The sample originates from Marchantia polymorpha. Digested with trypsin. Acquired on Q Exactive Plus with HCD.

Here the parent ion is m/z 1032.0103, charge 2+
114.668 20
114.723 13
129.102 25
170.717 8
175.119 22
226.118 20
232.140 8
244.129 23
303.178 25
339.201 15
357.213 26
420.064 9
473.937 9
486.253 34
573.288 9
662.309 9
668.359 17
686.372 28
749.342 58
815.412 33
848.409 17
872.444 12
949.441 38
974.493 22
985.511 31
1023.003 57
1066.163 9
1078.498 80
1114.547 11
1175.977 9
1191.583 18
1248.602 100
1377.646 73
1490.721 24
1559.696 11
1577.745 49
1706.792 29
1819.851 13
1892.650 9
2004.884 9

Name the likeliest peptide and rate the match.
1) DKLESLEGIETVSTEEQR | 0.99

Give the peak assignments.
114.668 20 unknown
114.723 13 unknown
129.102 25 unknown
170.717 8 unknown
175.119 22 y1
226.118 20 b2-H2O
232.140 8 unknown
244.129 23 b2
303.178 25 y2
339.201 15 b3-H2O
357.213 26 b3
420.064 9 unknown
473.937 9 unknown
486.253 34 b4
573.288 9 b5
662.309 9 y5
668.359 17 b6-H2O
686.372 28 b6
749.342 58 y6
815.412 33 b7
848.409 17 y7
872.444 12 b8
949.441 38 y8
974.493 22 y17++
985.511 31 b9
1023.003 57 precursor-H2O++
1066.163 9 unknown
1078.498 80 y9
1114.547 11 b10
1175.977 9 unknown
1191.583 18 y10
1248.602 100 y11
1377.646 73 y12
1490.721 24 y13
1559.696 11 unknown
1577.745 49 y14
1706.792 29 y15
1819.851 13 unknown
1892.650 9 unknown
2004.884 9 unknown

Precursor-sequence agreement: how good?
The calculated m/z equals 1032.0106; accordingly, the error equals -0.3 ppm.

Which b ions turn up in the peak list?
b2, b3, b4, b5, b6, b7, b8, b9 and b10.